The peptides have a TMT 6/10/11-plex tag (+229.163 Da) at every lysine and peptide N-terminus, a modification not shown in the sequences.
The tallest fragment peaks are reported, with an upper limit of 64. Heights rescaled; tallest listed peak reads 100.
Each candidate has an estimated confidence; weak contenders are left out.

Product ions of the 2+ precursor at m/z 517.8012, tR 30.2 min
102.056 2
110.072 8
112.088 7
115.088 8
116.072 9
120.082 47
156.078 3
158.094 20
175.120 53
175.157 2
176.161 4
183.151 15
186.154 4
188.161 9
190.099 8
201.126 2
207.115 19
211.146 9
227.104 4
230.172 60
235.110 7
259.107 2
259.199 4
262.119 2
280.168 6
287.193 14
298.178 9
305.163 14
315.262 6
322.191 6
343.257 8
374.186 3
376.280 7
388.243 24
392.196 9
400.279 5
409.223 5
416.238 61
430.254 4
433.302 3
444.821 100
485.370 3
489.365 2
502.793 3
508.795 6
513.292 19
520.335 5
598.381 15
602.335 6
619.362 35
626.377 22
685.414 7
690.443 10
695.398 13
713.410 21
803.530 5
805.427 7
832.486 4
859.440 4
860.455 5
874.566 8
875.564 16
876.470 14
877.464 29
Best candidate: GEPLSFR - firm
Modified residues: only the fixed ones | Molecular formula: C44[13C]4H76N11[15N]O13 | Precursor mass error: +11.5 ppm | Share of listed intensity explained: 64% | Cleavages seen: 6 of 6 | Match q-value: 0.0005 | Observed mass: 1033.588 Da
Ion assignments: {"175.120": "y1", "322.191": "y2", "409.223": "y3", "619.362": "y5", "287.193": "b1", "416.238": "b2", "513.292": "b3", "626.377": "b4", "713.410": "b5", "158.094": "y1-17", "305.163": "y2-17", "392.196": "y3-17", "602.335": "y5-17", "695.398": "b5-18", "259.199": "a1", "388.243": "a2", "598.381": "a4", "685.414": "a5", "508.795": "prec-18(2+)", "183.151": "int. PL-28", "201.126": "int. LS", "207.115": "int. SF-28", "211.146": "int. PL", "227.104": "int. EP", "235.110": "int. SF", "280.168": "int. PLS-18", "298.178": "int. PLS", "102.056": "imm. E", "112.088": "imm. R-17", "120.082": "imm. F", "230.172": "tag ion"}

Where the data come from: Digestion was done with trypsin. Fragment ions were generated by HCD.